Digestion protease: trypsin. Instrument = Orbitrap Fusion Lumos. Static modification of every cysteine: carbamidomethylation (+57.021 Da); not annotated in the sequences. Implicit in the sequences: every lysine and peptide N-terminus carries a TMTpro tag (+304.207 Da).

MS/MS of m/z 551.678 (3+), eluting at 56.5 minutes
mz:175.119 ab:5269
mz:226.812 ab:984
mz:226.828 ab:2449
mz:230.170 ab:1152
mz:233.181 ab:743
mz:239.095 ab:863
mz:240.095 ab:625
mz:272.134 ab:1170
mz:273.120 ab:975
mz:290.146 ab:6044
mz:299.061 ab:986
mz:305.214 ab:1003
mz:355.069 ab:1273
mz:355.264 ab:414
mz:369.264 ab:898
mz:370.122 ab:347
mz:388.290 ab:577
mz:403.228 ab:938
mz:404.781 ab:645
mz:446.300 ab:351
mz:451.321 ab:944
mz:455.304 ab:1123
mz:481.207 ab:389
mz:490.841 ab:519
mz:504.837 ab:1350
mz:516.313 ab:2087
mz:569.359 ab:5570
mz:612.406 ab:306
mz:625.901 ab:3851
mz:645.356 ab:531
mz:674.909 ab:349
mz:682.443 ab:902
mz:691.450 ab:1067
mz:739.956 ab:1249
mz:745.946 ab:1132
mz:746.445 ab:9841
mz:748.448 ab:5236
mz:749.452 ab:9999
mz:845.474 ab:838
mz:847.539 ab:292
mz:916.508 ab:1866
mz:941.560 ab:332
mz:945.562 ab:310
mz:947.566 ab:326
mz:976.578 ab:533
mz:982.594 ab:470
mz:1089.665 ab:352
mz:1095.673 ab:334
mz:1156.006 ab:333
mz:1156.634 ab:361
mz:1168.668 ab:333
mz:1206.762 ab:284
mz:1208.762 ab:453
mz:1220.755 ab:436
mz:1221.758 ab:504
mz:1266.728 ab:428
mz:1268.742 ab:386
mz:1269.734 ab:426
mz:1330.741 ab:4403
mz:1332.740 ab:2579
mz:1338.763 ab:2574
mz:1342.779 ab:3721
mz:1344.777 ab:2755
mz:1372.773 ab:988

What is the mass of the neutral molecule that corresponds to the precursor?
Take the m/z, subtract 1.00728, multiply what remains by 3, and you get 1652.012 Da.

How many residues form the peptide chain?
Peptide length = 9 residues.

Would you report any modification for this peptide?
Yes, record deamidation on N8.

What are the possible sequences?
{"KATVELLN(deam)R": "99%"}

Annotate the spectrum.
175.119 y1+; 290.146 y2+; 403.228 y3+; 516.313 y4+; 645.356 y5+; 845.474 y7+; 916.508 y8+; 369.264 b1++; 404.781 b2++; 455.304 b3++; 504.837 b4++; 569.359 b5++; 625.901 b6++; 682.443 b7++; 739.956 b8++; 272.134 y2-H2O+; 273.120 y2-NH3+; 446.300 b3-H2O++; 305.214 cleaved tag

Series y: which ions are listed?
y1, y2, y3, y4, y5, y7 and y8.

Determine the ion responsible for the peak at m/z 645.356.
At m/z 645.356 the ion is y5+, which denotes the last 5 residues (ELLNR), charge 1+.